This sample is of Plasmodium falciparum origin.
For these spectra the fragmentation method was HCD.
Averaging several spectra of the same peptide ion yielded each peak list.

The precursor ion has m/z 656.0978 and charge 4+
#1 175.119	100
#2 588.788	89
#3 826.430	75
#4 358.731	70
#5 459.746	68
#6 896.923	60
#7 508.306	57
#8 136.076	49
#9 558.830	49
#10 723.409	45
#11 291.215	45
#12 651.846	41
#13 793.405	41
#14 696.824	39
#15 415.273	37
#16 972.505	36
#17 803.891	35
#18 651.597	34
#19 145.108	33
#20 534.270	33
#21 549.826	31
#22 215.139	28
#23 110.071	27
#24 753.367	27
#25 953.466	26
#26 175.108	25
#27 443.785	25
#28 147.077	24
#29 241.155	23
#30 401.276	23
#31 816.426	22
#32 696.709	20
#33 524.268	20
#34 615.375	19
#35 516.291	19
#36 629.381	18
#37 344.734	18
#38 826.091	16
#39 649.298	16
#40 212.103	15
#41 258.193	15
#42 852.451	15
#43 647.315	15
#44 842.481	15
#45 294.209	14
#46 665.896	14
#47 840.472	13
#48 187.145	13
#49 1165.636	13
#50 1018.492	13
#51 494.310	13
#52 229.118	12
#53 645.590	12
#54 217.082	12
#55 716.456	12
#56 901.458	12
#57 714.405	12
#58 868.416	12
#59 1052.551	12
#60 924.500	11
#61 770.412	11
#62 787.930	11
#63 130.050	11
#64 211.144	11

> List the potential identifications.
#1 (itraq4)-VAK(itraq4)ELGETLTDEELRDMIDR (confidence 99%)

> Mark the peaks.
y1 +R (175.12); y4 +MID (534.27); y5 +D (649.30); y7++ +LR (459.75); y8++ +E (524.27); y9++ +E (588.79); y11++ +TD (696.82); y12++ +L (753.37); y13++ +T (803.89); y14++ +E (868.42); y15++ +G (896.92); y16++ +L (953.47); y19+++ +AK(itraq4)E (793.41); b3++ +(itraq4)-VAK(itraq4) (294.21); b4 +E (716.46); b4++ (358.73); b5++ +L (415.27); b6++ +G (443.79); b7++ +E (508.31); b8++ +T (558.83); b9++ +L (615.38); b10++ +T (665.90); b11++ +D (723.41); b12++ +E (787.93); b13++ +E (852.45); b16+++ +LRD (696.71); b19+++ +MID (816.43); y7-NH3 (901.46); b8-H2O++ (549.83); b11-H2O++ (714.41); parent-H2O++++ (651.60); parent-NH3++++ (651.85); int TL-CO (187.15); int TL (215.14); int TD (217.08); int ID (229.12); cleaved tag (145.11)

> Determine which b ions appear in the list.
b3, b4, b5, b6, b7, b8, b9, b10, b11, b12, b13, b16 and b19.

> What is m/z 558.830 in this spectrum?
Peak at m/z 558.830, assigned b8++: the first 8 residues (VAKELGET), charge 2+.